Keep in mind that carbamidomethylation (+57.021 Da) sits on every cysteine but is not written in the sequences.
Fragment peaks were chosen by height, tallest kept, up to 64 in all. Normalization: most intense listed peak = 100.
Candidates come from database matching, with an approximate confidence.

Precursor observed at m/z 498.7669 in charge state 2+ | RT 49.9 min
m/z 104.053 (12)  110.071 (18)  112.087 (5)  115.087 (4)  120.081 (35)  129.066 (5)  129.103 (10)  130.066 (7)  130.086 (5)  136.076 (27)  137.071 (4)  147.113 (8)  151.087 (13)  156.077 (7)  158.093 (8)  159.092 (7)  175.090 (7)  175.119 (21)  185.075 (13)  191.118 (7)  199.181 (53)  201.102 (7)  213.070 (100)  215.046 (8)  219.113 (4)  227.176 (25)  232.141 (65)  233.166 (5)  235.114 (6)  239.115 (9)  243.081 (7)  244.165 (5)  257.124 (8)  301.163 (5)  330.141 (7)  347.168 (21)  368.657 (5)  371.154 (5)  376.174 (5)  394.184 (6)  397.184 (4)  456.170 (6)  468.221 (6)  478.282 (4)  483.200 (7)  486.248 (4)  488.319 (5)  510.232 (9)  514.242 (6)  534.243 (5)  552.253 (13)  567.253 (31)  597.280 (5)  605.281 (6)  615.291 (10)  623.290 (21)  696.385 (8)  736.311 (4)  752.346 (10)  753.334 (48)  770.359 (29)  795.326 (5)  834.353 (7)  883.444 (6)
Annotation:
ion	m/z
y1+ +H	156.077
y2+ +T	257.124
y3+ +H	394.184
y5+ +GT	552.253
y6+ +A	623.290
y7+ +F	770.359
y8+ +L	883.444
b2+ +IL	227.176
y2-H2O+	239.115
y3-H2O+	376.174
y5-H2O+	534.243
y6-H2O+	605.281
y7-H2O+	752.346
a2+	199.181
int(GTHT)	397.184
H immonium	110.071
F immonium	120.081
Best hit: ILFAGTHTH, confident
Mods: none
Calculated monoisotopic mass: 995.5189 Da
Error: +0.4 ppm
Cleavages seen: 7 of 8
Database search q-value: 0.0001
Residues whose order the peaks leave open: G5-T6

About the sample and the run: The sample was taken from Bombyx mori. Conditions of this sample: material: whole animal; time: egg, freshly laid (white); stage: egg. Enzyme used for proteolysis: trypsin. Precursors were fragmented using HCD; instrument: Orbitrap Exploris 480.